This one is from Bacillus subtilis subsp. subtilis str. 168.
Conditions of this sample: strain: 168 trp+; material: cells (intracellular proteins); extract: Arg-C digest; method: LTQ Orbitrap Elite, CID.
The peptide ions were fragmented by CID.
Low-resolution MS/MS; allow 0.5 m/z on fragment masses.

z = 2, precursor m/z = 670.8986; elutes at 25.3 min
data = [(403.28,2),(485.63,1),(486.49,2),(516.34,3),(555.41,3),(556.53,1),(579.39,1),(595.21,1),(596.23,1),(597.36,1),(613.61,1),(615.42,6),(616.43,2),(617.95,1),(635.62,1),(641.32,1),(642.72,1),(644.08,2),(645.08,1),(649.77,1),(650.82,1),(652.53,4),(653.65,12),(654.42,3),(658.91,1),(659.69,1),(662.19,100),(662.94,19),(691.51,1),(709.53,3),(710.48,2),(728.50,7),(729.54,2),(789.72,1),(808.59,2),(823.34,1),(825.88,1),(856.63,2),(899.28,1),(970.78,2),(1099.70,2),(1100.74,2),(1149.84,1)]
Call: QLENKIVIVER
Estimated probability: 0.99
Alternative assignments: n/a
Modified residues: none
Share of listed intensity explained: 62%
Cleavages seen: 5 of 10
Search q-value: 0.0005
Source protein: Sulfur carrier protein ThiS (thiS, O31617)
Protein positions: 26-36
Protein's organism: Bacillus subtilis
Measured neutral mass: 1339.783 Da
Termini: one end was not made by the enzyme
Order not fixed by the main ion series: Q1-N4, V9-R11
Matched peaks:
403.28	y3
516.34	y4
615.42	y5
616.43	y5 isotope
662.19	precursor-18^2
709.53	b6-17
728.50	y6
729.54	y6 isotope
856.63	y7